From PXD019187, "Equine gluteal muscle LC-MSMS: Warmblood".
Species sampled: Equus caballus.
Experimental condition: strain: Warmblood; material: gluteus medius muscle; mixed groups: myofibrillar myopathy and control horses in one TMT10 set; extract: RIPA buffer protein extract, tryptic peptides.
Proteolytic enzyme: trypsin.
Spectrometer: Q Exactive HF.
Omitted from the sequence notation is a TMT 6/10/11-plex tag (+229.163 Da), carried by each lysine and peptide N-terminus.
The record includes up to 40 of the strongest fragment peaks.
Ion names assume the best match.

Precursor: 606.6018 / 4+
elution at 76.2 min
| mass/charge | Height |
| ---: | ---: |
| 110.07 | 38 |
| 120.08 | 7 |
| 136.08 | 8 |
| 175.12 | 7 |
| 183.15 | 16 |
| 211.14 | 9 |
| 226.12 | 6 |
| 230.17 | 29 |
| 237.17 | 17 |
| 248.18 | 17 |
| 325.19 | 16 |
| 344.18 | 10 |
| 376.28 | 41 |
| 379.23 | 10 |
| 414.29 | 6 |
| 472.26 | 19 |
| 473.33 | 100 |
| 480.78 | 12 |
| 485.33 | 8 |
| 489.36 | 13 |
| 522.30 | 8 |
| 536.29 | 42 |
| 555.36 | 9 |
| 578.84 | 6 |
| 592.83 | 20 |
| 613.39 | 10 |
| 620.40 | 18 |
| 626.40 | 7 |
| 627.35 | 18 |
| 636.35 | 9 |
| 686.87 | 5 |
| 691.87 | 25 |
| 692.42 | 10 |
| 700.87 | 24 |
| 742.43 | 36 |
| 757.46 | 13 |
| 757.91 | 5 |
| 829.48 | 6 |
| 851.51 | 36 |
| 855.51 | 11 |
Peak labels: 376.28: y1 +K, 473.33: y2 +P, 237.17: y2^2+, 692.42: b4, 829.48: b5 +H, 472.26: b6^2+ +N, 536.29: b7^2+ +Q, 592.83: b8^2+ +L, 636.35: b9^2+ +S, 700.87: b10^2+ +E, 627.35: b9-H2O^2+, 691.87: b10-H2O^2+, 183.15: int. IP-CO, 211.14: int. IP, 325.19: int. PLN, 110.07: H immonium, 136.08: Y immonium, 230.17: whole tag
Best candidate: VYLSHNQLSEIPLNLPK [high]
Modifications: only the fixed ones
Monoisotopic mass: 2422.3990 Da
Share of listed intensity explained: 63%
Bond coverage: 9 of 16
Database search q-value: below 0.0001
Protein's organism: Equus caballus
Neutral mass: 2422.378 Da
Residues the ladder does not order: V1-S4, I11-L15